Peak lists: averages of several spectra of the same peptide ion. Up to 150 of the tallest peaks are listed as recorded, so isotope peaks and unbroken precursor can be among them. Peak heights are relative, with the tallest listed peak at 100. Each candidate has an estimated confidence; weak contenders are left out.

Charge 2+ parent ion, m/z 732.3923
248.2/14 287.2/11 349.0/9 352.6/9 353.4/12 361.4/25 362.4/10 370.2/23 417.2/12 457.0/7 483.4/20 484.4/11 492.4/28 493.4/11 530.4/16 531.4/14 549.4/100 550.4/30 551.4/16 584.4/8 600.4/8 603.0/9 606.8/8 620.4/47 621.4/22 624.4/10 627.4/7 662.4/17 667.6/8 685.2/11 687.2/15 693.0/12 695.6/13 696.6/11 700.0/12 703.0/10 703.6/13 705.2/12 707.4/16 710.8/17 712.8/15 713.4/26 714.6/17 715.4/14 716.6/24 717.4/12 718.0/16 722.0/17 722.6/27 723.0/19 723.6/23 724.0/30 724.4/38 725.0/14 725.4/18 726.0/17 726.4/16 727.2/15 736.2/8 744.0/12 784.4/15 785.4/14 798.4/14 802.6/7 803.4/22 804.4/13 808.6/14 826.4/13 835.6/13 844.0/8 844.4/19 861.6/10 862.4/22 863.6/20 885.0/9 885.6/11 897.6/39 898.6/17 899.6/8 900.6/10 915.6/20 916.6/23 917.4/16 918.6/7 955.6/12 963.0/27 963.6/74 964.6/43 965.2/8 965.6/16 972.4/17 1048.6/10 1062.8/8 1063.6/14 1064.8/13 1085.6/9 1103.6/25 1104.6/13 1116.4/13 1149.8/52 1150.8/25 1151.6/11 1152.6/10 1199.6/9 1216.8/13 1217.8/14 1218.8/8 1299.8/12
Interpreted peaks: 248.2 [y2]; 361.4 [y3]; 492.4 [y4]; 549.4 [y5]; 620.4 [y6]; 963.6 [y9]; 1062.8 [y10]; 1149.8 [y11]; 915.6 [b10]; 1103.6 [b12]; 1216.8 [b13]; 483.4 [b6-H2O]; 584.4 [b7-H2O]; 713.4 [b8-H2O]; 897.6 [b10-H2O]; 1085.6 [b12-H2O]; 493.4 [y4 iso1]; 550.4 [y5 iso1]; 621.4 [y6 iso1]; 898.6 [b10-H2O iso1]; 964.6 [y9 iso1]; 1104.6 [b12 iso1]; 1150.8 [y11 iso1]
Match: SGGISVTELAGMITK (99%)
Modified residues: none; Chemical formula: C62H110N16O22S; Calculated monoisotopic mass: 1462.7701 Da; Source protein: Desmoplakin-B (dspb, A0A8M9PQ61); Location: 1864-1878; Order not fixed by the main ion series: S1-I4, T7-L9, T14-K15

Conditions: The sample was prepared from Danio rerio. Ions fragmented via CID. Fragment m/z values are accurate only to about 0.5.